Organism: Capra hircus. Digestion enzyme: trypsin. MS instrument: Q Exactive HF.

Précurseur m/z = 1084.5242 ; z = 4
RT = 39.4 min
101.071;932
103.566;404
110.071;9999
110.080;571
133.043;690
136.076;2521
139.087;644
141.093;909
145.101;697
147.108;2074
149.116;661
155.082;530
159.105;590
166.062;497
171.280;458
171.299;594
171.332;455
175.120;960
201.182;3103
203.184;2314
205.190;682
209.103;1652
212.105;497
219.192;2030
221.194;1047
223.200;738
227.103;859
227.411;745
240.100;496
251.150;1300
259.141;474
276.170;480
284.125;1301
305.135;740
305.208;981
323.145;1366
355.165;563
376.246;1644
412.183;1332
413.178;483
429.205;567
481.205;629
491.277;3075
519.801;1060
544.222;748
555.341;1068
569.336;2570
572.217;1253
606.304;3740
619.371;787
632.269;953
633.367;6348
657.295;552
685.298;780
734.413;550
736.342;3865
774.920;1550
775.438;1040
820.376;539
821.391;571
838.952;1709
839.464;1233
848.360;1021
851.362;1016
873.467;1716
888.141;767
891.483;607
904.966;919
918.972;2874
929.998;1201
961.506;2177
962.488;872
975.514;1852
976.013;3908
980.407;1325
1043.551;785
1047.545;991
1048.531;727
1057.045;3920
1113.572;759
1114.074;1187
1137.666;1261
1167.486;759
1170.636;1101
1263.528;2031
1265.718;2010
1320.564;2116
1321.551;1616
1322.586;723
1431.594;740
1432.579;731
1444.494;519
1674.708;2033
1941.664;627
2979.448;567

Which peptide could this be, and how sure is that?
[+304.2054]-ADDK[+304.2054]VQPGEQC[+57.0215]LYILHANPEQGPGEEDSNC[+57.0215]VTR (confident)

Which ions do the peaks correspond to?
175.120  y1
276.170  y2
736.342  y6
851.362  y7
980.407  y8
1263.528  y11
632.269  y11++
1320.564  y12
1674.708  y15
376.246  b1
491.277  b2
606.304  b3
519.801  b4++
1137.666  b5
569.336  b5++
1265.718  b6
633.367  b6++
774.920  b9++
838.952  b10++
918.972  b11++
975.514  b12++
1057.045  b13++
1113.572  b14++
259.141  y2-NH3
1431.594  y13-NH3
1048.531  b13-NH3++
155.082  PG internal
209.103  HA internal
227.103  PE internal
251.150  LH internal
284.125  PGE internal
323.145  HAN internal
412.183  QPGE internal
572.217  PGEQC[+57.0215] internal
685.298  PGEQC[+57.0215]L internal
101.071  Imm-Q
110.071  Imm-H
133.043  Imm-C(cam)
136.076  Imm-Y
976.013  b12++ isotope
1114.074  b14++ isotope

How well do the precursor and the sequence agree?
Calculation gives m/z 1084.5271, hence an error of -2.7 ppm.